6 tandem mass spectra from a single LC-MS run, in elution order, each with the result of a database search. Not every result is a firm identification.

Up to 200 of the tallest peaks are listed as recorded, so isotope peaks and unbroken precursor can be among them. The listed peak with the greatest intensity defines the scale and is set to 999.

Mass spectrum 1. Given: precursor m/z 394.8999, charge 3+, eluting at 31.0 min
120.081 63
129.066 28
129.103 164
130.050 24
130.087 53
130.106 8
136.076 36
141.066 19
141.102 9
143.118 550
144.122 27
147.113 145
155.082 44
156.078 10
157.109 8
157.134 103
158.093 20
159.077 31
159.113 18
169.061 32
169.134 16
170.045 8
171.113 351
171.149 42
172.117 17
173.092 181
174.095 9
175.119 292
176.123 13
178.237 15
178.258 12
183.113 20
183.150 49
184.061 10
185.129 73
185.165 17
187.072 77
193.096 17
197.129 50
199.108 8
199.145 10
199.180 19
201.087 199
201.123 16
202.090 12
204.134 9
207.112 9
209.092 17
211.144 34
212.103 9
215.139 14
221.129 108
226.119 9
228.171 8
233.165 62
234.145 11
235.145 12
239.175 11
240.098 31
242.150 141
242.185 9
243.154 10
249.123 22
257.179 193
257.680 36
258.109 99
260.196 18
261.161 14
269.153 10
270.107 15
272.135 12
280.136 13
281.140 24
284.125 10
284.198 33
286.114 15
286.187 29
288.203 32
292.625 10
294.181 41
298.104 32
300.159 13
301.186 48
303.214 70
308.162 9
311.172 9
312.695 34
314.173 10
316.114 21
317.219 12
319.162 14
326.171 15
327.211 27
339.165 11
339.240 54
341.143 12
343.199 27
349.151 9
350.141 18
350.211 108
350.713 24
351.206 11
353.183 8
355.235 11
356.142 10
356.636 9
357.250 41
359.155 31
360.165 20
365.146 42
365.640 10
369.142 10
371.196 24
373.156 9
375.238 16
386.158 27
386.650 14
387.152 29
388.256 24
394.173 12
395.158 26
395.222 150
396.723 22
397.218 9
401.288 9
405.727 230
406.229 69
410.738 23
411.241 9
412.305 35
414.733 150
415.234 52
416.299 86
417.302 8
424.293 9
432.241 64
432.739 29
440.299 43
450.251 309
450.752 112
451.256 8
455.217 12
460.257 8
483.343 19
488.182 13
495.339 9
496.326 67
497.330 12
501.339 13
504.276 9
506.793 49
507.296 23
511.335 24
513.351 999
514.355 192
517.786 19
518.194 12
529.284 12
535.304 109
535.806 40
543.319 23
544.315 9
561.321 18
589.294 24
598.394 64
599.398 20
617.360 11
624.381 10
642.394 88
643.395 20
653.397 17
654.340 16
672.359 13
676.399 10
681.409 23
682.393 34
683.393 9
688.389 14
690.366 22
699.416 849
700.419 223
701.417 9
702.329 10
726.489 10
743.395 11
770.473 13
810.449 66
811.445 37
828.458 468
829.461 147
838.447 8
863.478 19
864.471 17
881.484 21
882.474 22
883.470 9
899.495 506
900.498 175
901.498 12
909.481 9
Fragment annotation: -
Proposed sequence: not identified
Some peaks fit a peptide that may have been co-isolated: EQVVKPLAGLK [z=3] - y1 147.11, b2 258.11, y2 260.20, y3 317.22, y4 388.26, y5 501.34, y6 598.39, y7 726.49

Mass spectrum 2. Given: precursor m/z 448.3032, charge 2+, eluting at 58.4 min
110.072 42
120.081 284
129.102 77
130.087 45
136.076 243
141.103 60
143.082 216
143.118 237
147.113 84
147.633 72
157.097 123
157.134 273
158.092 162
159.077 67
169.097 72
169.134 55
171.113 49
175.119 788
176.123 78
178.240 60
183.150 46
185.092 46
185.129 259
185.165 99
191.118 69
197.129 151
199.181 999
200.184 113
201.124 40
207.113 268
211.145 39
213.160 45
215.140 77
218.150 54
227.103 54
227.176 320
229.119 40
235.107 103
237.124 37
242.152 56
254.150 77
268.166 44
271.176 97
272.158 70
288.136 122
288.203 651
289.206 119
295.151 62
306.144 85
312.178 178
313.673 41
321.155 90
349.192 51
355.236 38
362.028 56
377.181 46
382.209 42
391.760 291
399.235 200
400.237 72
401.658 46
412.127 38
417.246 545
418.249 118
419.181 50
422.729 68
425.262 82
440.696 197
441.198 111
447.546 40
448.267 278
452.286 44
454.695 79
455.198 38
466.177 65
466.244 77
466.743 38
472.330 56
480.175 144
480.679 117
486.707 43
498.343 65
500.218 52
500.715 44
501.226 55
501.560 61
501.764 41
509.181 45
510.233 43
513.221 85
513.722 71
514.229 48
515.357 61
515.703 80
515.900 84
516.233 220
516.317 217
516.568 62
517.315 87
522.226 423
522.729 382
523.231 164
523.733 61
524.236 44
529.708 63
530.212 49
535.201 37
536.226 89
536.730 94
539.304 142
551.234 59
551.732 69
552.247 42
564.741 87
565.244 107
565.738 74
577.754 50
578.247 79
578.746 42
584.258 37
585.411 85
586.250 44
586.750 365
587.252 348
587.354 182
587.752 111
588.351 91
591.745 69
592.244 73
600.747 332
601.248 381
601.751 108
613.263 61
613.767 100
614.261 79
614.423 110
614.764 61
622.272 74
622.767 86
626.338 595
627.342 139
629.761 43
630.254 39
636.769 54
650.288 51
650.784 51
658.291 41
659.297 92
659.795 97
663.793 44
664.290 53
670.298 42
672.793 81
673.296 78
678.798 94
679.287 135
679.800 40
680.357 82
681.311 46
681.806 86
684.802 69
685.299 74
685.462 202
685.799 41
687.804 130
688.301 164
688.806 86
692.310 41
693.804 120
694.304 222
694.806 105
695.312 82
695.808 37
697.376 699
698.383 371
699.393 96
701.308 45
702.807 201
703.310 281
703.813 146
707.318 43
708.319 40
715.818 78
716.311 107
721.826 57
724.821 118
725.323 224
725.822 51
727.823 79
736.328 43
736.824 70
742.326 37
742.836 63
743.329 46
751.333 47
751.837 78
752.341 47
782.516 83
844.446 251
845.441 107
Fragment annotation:
  147.11 y1
  218.15 y2
  515.36 y5
  614.42 y6
  685.46 y7
  782.52 y8
  391.76 y8^2
  211.15 b2
  129.10 y1-18
  130.09 y1-17
  201.12 y2-17
  183.15 a2
Proposed sequence: LPAVIALAK (70%) / other (30%)

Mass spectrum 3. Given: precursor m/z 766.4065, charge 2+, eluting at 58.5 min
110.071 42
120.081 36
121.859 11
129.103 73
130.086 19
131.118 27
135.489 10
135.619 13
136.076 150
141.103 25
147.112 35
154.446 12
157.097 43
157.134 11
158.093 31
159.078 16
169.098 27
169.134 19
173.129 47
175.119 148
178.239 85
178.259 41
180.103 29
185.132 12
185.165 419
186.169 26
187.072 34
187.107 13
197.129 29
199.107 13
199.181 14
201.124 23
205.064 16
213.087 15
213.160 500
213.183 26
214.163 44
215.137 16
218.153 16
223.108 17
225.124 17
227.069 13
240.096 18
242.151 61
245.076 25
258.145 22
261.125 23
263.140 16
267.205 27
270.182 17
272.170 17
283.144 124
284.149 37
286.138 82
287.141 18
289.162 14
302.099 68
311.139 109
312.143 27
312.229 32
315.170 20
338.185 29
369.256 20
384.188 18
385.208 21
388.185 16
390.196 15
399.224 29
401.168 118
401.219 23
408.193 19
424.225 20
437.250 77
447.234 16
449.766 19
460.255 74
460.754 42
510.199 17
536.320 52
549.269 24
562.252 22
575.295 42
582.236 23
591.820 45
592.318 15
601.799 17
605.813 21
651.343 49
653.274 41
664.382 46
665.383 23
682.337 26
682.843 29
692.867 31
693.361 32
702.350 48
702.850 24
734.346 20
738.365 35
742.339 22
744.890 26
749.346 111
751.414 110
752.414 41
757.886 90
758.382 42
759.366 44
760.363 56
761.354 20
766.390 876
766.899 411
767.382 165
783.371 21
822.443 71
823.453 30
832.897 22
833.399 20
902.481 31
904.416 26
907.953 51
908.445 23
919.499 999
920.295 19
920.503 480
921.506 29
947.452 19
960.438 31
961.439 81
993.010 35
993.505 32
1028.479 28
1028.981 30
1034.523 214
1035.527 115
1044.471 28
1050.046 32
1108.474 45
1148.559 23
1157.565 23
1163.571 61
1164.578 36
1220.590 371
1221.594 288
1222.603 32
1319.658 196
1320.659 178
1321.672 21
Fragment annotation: -
Proposed sequence: no peptide assigned

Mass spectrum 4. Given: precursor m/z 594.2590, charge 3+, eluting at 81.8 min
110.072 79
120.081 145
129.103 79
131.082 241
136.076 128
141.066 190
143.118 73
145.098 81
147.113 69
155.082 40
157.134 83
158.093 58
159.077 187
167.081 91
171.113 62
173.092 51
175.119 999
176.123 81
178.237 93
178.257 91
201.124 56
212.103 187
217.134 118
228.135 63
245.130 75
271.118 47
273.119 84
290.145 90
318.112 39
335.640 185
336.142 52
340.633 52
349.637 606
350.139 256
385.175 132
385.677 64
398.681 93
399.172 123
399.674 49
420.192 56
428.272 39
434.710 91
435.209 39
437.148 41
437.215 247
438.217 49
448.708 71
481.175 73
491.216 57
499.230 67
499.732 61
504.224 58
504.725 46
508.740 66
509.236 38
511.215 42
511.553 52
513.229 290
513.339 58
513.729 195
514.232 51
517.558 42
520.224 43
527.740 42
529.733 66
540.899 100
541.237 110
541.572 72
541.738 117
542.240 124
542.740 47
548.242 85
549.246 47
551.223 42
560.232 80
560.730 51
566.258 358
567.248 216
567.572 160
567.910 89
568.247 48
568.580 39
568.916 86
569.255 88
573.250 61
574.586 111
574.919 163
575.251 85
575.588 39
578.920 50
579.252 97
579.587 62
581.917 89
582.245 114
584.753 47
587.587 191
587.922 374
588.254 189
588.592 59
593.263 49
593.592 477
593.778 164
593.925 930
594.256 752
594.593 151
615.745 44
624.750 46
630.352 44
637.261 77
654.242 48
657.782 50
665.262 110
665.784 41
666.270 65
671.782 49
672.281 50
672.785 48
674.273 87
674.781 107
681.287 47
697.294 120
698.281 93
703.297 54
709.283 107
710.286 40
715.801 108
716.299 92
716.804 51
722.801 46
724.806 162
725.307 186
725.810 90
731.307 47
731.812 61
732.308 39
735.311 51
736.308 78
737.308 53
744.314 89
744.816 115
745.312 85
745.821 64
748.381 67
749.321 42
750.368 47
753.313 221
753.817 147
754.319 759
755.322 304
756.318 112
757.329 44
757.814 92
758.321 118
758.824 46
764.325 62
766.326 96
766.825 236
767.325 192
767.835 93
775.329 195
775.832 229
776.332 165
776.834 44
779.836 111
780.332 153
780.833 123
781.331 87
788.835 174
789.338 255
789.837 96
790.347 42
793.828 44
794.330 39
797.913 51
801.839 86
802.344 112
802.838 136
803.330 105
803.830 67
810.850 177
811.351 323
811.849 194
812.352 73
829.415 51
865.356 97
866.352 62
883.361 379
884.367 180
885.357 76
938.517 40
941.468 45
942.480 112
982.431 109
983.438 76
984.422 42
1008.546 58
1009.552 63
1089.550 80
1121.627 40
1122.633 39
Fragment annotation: -
Proposed sequence: no peptide assigned

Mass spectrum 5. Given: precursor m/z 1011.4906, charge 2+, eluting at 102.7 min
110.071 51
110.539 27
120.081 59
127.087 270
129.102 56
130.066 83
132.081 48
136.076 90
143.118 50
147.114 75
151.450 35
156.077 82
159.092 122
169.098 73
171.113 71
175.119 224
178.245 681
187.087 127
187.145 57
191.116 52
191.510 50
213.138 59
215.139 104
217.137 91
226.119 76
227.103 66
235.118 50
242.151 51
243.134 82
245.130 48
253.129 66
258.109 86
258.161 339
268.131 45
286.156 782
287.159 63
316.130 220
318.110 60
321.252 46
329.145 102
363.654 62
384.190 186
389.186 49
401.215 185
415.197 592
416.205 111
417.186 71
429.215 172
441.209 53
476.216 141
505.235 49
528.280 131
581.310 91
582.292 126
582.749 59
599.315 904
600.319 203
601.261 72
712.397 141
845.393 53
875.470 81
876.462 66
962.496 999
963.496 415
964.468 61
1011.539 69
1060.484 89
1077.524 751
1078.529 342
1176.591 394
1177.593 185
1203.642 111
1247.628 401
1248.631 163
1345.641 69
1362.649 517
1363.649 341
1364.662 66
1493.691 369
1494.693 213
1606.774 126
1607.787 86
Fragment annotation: -
Proposed sequence: unidentified
Some peaks fit a peptide that may have been co-isolated: VWELMDAVDSYIPTPER [z=2] - y1 175.12, b2 286.16, y3 401.22, b3 415.20, b4 528.28, y5 599.32, y6 712.40, y8 962.50, y9 1077.52, y10 1176.59, y11 1247.63, y12 1362.65, y13 1493.69, y14 1606.77

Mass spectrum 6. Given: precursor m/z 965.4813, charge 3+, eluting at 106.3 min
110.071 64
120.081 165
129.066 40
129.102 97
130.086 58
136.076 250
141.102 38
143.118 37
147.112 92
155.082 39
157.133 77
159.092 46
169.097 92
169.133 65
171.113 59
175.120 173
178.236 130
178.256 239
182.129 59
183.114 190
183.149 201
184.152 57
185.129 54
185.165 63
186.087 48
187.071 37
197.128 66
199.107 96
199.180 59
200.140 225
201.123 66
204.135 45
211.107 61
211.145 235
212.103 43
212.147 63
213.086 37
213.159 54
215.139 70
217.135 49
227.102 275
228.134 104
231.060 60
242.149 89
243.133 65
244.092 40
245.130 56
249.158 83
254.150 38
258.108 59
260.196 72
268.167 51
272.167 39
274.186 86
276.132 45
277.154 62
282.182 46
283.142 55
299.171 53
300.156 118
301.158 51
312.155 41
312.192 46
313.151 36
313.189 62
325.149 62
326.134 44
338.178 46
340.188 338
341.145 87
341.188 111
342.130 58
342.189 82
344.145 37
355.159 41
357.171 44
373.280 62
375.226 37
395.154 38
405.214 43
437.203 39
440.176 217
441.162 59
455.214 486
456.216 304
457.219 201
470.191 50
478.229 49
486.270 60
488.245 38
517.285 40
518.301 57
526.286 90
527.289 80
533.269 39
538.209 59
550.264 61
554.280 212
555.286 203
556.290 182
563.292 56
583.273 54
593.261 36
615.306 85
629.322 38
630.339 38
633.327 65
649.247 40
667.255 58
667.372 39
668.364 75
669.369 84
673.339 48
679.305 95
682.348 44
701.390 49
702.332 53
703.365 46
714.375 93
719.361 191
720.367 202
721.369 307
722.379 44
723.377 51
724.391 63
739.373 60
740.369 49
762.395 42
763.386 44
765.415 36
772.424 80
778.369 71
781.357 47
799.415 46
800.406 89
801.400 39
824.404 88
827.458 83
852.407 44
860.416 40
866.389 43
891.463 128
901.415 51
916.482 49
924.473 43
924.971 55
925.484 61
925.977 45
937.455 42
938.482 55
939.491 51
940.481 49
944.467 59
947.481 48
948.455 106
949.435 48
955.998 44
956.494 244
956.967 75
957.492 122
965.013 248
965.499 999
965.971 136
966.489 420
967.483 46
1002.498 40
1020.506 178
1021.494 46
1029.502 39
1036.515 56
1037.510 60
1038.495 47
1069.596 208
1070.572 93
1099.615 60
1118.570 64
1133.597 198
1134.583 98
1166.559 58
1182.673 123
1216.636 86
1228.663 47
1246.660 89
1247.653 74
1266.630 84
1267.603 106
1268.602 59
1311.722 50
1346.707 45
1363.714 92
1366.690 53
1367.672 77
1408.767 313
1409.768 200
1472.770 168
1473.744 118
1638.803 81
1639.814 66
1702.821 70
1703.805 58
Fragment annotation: -
Proposed sequence: unidentified

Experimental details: The biological source of the sample is Moorella thermoacetica ATCC 39073. Conditions of this sample: strain: ATCC 39073. Enzyme used for proteolysis: trypsin. Acquisition details: instrument Orbitrap Fusion Lumos, fragmentation HCD.